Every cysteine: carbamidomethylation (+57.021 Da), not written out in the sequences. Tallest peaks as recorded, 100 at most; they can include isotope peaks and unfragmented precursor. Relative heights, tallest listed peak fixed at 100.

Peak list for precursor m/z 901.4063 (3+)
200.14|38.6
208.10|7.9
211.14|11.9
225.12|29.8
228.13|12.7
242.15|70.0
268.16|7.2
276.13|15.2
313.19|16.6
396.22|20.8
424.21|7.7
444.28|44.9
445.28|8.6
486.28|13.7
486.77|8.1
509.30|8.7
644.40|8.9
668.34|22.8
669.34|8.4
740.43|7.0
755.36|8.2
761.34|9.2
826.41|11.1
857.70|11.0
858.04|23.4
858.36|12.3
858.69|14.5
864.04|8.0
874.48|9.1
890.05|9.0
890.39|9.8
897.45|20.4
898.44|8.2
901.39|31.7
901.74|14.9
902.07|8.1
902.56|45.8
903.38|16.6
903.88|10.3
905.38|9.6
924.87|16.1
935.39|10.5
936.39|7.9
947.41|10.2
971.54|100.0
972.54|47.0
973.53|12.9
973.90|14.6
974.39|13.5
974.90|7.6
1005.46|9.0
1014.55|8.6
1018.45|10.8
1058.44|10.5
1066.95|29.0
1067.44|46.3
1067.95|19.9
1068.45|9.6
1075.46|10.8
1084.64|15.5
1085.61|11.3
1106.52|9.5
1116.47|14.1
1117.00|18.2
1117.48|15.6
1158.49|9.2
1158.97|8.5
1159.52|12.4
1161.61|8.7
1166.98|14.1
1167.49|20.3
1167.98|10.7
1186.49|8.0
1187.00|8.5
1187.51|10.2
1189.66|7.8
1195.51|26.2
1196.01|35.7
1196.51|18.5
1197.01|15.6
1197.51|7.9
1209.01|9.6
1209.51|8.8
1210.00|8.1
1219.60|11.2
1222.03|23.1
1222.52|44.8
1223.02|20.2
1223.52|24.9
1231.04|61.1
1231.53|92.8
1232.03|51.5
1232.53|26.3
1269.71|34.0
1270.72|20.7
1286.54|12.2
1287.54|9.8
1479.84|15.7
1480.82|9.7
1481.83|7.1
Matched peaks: 1231.53 (y22 2+ M+1), 242.15 (b2), 1231.04 (y22 2+), 1232.03 (y22 2+ M+2), 1067.44 (y18 2+ M+1), 1222.52 (y22-NH3 2+), 1196.01 (y21 2+ M+1), 225.12 (b2-NH3), 1066.95 (y18 2+), 1232.53 (y22 2+ M+3), 1195.51 (y21 2+), 1223.52 (y22-NH3 2+ M+2), 1222.03 (y22-H2O 2+), 668.34 (y6), 897.45 (y9), 1223.02 (y22-NH3 2+ M+1), 1067.95 (y18 2+ M+2), 1196.51 (y21 2+ M+2), 313.19 (b3), 1197.01 (y21 2+ M+3), 973.90 (y17 2+), 1116.47 (y19 2+), 1286.54 (y23-NH3 2+), 826.41 (y8), 1058.44 (y18-NH3 2+), 1187.51 (y21-H2O 2+ M+2), 1068.45 (y18 2+ M+3), 1158.49 (y20-NH3 2+), 1187.00 (y21-H2O 2+ M+1), 755.36 (y7), 1186.49 (y21-H2O 2+), 424.21 (y4)
Proposed peptides:
1. LQAGTVWVNCYNVFDAASPFGGYK, carrying a calcium ion in place of two protons (+37.947 Da) at an undetermined site (prob. 40%)
Neutral mass: 2701.197 Da

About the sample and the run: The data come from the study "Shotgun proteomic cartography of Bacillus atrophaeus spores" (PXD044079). The material is from Bacillus atrophaeus ATCC 9372. Recorded for this sample: strain: ATCC 9372; material: spores; extract: SDS-PAGE single band, trypsin digest. Protease: trypsin. Acquisition was done on Q Exactive HF.